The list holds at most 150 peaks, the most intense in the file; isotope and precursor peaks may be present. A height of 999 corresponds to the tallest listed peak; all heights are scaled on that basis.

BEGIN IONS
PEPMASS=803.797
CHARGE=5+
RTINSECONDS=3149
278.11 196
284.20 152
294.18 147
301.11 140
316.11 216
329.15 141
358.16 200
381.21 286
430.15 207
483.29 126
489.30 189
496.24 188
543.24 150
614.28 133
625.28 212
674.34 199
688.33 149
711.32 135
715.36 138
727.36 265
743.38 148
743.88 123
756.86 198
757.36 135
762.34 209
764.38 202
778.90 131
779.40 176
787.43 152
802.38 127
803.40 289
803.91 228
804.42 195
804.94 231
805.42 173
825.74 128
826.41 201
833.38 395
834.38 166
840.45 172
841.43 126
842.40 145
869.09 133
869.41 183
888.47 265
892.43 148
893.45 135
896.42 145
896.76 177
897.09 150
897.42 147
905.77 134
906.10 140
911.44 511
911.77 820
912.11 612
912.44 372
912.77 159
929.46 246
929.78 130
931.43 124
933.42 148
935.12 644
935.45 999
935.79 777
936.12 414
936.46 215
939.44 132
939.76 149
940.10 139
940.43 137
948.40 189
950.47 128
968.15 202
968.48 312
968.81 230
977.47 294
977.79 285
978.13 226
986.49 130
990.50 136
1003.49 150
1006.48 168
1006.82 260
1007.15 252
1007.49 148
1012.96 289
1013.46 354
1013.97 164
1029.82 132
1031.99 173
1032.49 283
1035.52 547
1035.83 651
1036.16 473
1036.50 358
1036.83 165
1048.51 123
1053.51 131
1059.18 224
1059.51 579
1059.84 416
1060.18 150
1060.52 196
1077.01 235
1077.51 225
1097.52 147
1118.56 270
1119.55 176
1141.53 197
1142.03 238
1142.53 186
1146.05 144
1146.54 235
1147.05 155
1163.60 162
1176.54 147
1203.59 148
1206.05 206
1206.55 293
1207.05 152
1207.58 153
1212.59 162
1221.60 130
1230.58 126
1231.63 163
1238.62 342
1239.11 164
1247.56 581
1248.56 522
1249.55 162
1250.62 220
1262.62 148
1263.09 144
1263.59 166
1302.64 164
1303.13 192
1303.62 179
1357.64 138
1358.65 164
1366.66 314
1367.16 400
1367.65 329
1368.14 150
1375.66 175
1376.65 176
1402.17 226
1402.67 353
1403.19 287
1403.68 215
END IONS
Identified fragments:
- 294.18: y2
- 301.11: int NAD
- 316.11: int ADE
- 329.15: int AGAE
- 358.16: int DEL
- 381.21: y3
- 430.15: int NADE
- 483.29: b5
- 496.24: y4
- 625.28: y5
- 688.33: y12^2
- 727.36: b7
- 756.86: y13^2
- 757.36: y13^2+i
- 762.34: y6
- 764.38: y19^3
- 825.74: y21^3
- 833.38: y7
- 834.38: y7+i
- 840.45: b8
- 892.43: y23^3
- 911.44: y24^3
- 911.77: y24^3+i
- 912.11: y24^3+2i
- 912.44: y24^3+3i
- 935.12: y25^3
- 935.45: y25^3+i
- 935.79: y25^3+2i
- 936.12: y25^3+3i
- 948.40: y8
- 968.15: y26^3
- 1006.48: y27^3
- 1006.82: y27^3+i
- 1007.15: y27^3+2i
- 1007.49: y27^3+3i
- 1031.99: y17^2
- 1032.49: y17^2+i
- 1059.18: y29^3
- 1059.51: y29^3+i
- 1059.84: y29^3+2i
- 1060.18: y29^3+3i
- 1146.05: y19^2
- 1146.54: y19^2+i
- 1147.05: y19^2+2i
- 1247.56: y11
- 1248.56: y11+i
- 1249.55: y11+2i
- 1302.64: y22^2
- 1357.64: y12-H2O
- 1358.65: y12-H2O+i
- 1366.66: y24^2
- 1367.16: y24^2+i
- 1367.65: y24^2+2i
- 1368.14: y24^2+3i
- 1375.66: y12
- 1402.17: y25^2
- 1402.67: y25^2+i
- 1403.19: y25^2+2i
- 1403.68: y25^2+3i
Shortlist:
- ALINADELASDVAGAEALLDRHQEHKGEIDAHEDSFK | almost certain
Mods: none
Share of listed intensity explained: 49%
Bonds covered: 22 of 36
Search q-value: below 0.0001
Source protein: Spectrin alpha chain, non-erythrocytic 1 (SPTAN1, Q13813)
Observed mass: 4013.949 Da

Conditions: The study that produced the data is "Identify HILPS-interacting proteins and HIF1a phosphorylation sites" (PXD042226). Sample organism: Homo sapiens. Conditions of this sample: material: in vitro kinase reaction (recombinant GST-HIF1a); treatment: kinase: PLK1 T210D (active). Digestion of the proteins employed trypsin. The peptide ions were fragmented by HCD; the mass spectrometer was Q Exactive.